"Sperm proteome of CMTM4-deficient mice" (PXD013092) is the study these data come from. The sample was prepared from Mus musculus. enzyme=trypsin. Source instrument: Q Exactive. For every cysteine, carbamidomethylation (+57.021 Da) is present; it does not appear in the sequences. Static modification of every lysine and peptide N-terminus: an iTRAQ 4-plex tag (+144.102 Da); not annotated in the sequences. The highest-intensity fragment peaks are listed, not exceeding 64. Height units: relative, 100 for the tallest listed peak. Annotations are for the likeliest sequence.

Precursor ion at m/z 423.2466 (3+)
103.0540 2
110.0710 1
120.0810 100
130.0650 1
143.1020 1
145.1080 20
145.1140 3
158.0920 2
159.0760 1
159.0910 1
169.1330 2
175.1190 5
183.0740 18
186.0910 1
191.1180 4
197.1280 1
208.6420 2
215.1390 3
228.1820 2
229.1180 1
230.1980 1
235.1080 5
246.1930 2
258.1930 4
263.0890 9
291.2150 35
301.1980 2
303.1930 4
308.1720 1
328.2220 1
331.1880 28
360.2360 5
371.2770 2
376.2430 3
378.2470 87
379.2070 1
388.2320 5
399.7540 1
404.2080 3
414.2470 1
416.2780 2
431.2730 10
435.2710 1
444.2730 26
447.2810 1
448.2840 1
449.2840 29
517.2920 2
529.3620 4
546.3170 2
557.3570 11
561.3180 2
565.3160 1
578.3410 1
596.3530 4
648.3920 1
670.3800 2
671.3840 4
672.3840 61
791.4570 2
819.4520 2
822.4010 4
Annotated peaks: 291.2150 = y1 +K | 378.2470 = y2 +S | 449.2840 = y3 +A | 596.3530 = y4 +F | 331.1880 = b1 +W | 444.2730 = b2 +L | 557.3570 = b3 +L | 672.3840 = b4 +D | 819.4520 = b5 +F | 360.2360 = y2-H2O | 431.2730 = y3-H2O | 578.3410 = y4-H2O | 303.1930 = a1 | 416.2780 = a2 | 529.3620 = a3 | 791.4570 = a5 | 159.0760 = int AS | 229.1180 = int LD | 120.0810 = Imm-F | 159.0910 = Imm-W | 145.1080 = whole tag
Peptide: WLLDFASK
Est. probability: 99%
Alternatives: none close
PTMs: only the fixed ones
Calculated mass: 1266.7216 Da
Precursor mass error: -2.9 ppm
Intensity explained: 79%
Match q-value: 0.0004
Protein: Long-chain-fatty-acid--CoA ligase 1 (Acsl1, P41216)
Taxon: Mus musculus
Observed mass: 1266.718 Da
Residues the ladder does not order: none